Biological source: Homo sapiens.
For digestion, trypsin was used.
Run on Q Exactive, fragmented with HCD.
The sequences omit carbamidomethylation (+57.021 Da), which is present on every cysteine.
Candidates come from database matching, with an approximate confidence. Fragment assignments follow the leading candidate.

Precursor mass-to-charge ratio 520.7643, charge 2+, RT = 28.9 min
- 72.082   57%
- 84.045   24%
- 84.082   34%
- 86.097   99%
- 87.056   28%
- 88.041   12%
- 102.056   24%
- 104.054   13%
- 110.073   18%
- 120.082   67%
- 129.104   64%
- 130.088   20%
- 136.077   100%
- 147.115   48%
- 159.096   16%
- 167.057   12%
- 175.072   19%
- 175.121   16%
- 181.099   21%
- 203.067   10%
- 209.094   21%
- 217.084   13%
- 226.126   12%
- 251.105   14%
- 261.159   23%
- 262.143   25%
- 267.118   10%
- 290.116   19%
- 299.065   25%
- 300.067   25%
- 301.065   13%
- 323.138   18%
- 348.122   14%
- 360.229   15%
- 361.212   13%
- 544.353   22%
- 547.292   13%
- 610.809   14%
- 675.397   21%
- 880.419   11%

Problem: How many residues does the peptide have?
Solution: It has 9 residues.

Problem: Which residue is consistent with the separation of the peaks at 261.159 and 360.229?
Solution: They sit 99.070 apart, and that matches valine (V) (residue mass 99.068).

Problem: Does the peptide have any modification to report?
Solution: The answer is no.

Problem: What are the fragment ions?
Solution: 147.115 y1, 261.159 y2, 360.229 y3, 544.353 y5, 675.397 y6, 203.067 b2, 129.104 y1-H2O, 130.088 y1-NH3, 348.122 b3-H2O, 88.041 a1, 175.072 a2, 251.105 int SY, 72.082 V immonium, 84.082 K-NH3 immonium, 86.097 L/I immonium, 87.056 N immonium, 104.054 M immonium, 136.077 Y immonium

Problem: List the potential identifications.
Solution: DSYMAIVNK, probability 99%

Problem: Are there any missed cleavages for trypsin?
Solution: Zero missed sites.

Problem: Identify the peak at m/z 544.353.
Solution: The peak at m/z 544.353 is assigned to y5, which represents the last 5 residues (AIVNK), charge 1+.

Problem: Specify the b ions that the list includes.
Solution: b2.